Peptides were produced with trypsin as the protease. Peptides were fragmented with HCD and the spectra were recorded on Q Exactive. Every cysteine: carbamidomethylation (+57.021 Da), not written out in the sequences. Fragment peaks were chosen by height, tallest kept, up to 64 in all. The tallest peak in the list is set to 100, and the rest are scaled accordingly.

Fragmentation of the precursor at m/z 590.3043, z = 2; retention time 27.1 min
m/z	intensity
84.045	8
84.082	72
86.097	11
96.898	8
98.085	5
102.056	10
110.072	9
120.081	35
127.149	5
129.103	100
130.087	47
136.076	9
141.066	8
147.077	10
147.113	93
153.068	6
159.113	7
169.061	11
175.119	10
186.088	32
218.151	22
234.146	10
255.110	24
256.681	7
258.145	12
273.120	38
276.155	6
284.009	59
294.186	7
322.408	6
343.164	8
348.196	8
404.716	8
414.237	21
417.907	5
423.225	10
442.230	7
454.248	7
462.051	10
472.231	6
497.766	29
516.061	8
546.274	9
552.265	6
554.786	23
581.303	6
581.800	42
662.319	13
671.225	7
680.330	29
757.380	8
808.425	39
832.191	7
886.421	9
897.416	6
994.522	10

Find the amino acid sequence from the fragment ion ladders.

The neutral mass of the precursor (m/z 590.3043, 2+) is 1178.594 Da.

Start at 19.018 (water plus a proton) and follow the y series from the C-terminus:
y1 147.113: +128.095 = K
y2 276.155: +129.042 = E
y3 423.225: +147.070 = F
y4 552.265: +129.040 = E
y5 680.330: +128.065 = Q
y6 808.425: +128.095 = K
y 994.522: +186.097 = a gap that could be W, or S + V
From the last y ion to the whole peptide (MH+): 185.08 = a gap that could be A + N, or G + Q

b ladder from the N-terminus, baseline proton = 1.007:
b2 186.088: +185.081 = a gap that could be A + N, or G + Q
b3 273.120: +87.032 = S
b 757.380: +484.260 = a gap (residues unknown)
From: last b ion; to: whole peptide (MH+ - H2O); difference: 404.21 = a gap (residues unknown)

Joining the ladders at b 273.120 and y 808.425: 99.06 = V

What the steps support is <gap 185.081>SVKQEFEK; they leave the rest open.

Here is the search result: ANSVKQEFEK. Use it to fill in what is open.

185.081: AN, 185.080 by calculation
Peptide mass: 1178.593 Da (calculated).

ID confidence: 0.99
Fragment ions:
y1 147.113
y2 276.155
y3 423.225
y4 552.265
y5 680.330
y6 808.425
y6++ 404.716
y7++ 454.248
y8 994.522
y8++ 497.766
y9++ 554.786
b2 186.088
b3 273.120
b7 757.380
y1-H2O 129.103
y1-NH3 130.087
y2-H2O 258.145
y5-H2O 662.319
y9-NH3++ 546.274
b2-NH3 169.061
b3-H2O 255.110
precursor-H2O++ 581.303
precursor-NH3++ 581.800
imm E-H2O 84.045
imm K-NH3 84.082
imm E 102.056
imm F 120.081